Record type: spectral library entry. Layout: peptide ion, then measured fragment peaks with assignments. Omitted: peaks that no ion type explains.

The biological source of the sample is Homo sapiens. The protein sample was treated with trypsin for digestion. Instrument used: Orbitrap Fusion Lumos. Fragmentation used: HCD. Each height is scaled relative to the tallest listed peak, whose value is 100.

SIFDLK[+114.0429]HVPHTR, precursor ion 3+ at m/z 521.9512
(173.128) 100 = a2;
(201.123) 24 = b2;
(255.642) 14 = y4(2+);
(494.777) 11 = y7(2+);
(510.280) 81 = y4;
(551.321) 14 = y8(2+);
(608.833) 15 = y9(2+);
(609.346) 28 = y5;
(682.366) 75 = y10(2+);
(746.406) 30 = y6
Match confidence: 99%

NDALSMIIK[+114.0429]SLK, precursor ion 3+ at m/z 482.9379
(147.112) 14 = y1;
(230.077) 28 = b2;
(301.112) 37 = b3;
(347.229) 31 = y3;
(589.364) 55 = y4;
(702.452) 100 = y5;
(815.532) 39 = y6;
(1033.605) 18 = y8
Match confidence: 99%

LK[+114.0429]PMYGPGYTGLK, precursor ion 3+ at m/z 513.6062
(130.085) 7 = y1-NH3;
(136.075) 67 = immonium Y;
(147.112) 11 = y1;
(155.081) 10 = int(GP);
(201.105) 14 = int(PM-CO);
(212.102) 3 = int(GPG);
(229.100) 14 = int(PM);
(260.196) 3 = y2;
(317.217) 12 = y3;
(318.144) 4 = int(YGP);
(322.141) 3 = int(GYT);
(339.202) 3 = b2-NH3;
(356.229) 14 = b2;
(368.205) 100 = y7(2+);
(387.709) 4 = y8-H2O(2+);
(392.163) 7 = int(PMY);
(396.716) 11 = y8(2+);
(418.265) 21 = y4;
(449.185) 5 = int(PMYG);
(471.239) 5 = int(K[+114.0429]PM);
(476.214) 5 = int(PGYTG);
(567.296) 10 = b4-NH3;
(581.329) 17 = y5;
(584.321) 27 = b4;
(589.294) 8 = int(PGYTGL);
(592.296) 8 = y11(2+);
(634.305) 5 = int(K[+114.0429]PMY);
(638.350) 79 = y6;
(713.366) 2 = y12(2+);
(717.397) 4 = y7-H2O;
(730.359) 4 = b5-NH3;
(735.402) 70 = y7;
(747.388) 6 = b5;
(774.414) 4 = y8-H2O;
(787.382) 6 = b6-NH3;
(792.424) 50 = y8;
(804.406) 19 = b6;
(955.487) 22 = y9;
(1086.522) 4 = y10
Match confidence: 99%

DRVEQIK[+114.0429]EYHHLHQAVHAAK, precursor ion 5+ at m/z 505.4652
(209.102) 16 = int(HA);
(213.627) 24 = y4(2+);
(218.149) 24 = y2;
(251.153) 15 = int(HL);
(255.106) 15 = b2-NH3;
(272.136) 19 = b2;
(289.186) 29 = y3;
(314.657) 17 = b5(2+);
(371.206) 61 = b3;
(426.247) 27 = y4;
(431.237) 35 = y8(2+);
(471.254) 30 = y12(3+);
(483.259) 33 = b7-H2O(2+);
(487.784) 17 = y9(2+);
(500.248) 94 = b4;
(502.067) 37 = precursor-NH3(5+);
(514.266) 38 = y13(3+);
(525.308) 19 = y5;
(548.278) 17 = b8-NH3(2+);
(556.314) 26 = y10(2+);
(594.978) 76 = y14(3+);
(596.355) 28 = y6;
(628.307) 100 = b5;
(667.005) 30 = b15(3+);
(706.371) 24 = y12(2+);
(706.853) 18 = b10(2+);
(724.414) 31 = y7;
(741.388) 63 = b6;
(770.900) 18 = y13(2+);
(861.462) 25 = y8
Match confidence: 99%